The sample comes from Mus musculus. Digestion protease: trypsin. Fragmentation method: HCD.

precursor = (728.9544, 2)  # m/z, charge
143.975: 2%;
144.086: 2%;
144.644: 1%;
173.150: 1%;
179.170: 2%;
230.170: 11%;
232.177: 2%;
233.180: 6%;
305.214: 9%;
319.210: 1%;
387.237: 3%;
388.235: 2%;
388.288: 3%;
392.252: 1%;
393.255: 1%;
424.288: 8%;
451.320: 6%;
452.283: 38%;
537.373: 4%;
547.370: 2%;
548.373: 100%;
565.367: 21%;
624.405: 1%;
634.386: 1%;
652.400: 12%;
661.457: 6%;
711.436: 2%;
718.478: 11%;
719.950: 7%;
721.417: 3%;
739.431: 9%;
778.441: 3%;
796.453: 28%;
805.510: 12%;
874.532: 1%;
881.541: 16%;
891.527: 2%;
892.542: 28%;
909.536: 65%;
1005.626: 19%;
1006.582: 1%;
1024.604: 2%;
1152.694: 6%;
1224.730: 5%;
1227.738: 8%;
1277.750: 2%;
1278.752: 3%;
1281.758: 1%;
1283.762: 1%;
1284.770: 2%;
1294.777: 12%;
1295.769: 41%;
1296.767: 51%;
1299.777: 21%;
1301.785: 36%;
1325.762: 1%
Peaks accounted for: y2 = 548.373; b6 = 909.536; b1 = 452.283; b5 = 796.453; y6 = 892.542; b2 = 565.367; y7 = 1005.626; a6 = 881.541; y5 = 805.510; b3 = 652.400; y4 = 718.478; whole tag = 305.214; b4 = 739.431; a1 = 424.288; precursor-H2O++ = 719.950; y3 = 661.457; y1 = 451.320; a2 = 537.373; b5-H2O = 778.441; b4-H2O = 721.417; b6-H2O = 891.527; a4 = 711.436; b7 = 1006.582; b3-H2O = 634.386; y6-H2O = 874.532; a3 = 624.405
Possible identities: {"[TMTpro]-FISSGLPK[TMTpro]": 0.99}
Molecular formula: C56[13C]14H115N11[15N]4O17 | Theoretical neutral mass: 1455.8946 Da | Precursor error: -0.3 ppm | Explained intensity: 64% | Bond coverage: 7 of 7 | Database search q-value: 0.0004 | From protein: Aconitate hydratase, mitochondrial (Aco2, Q99KI0) | Protein's organism: Mus musculus | Measured neutral mass: 1455.894 Da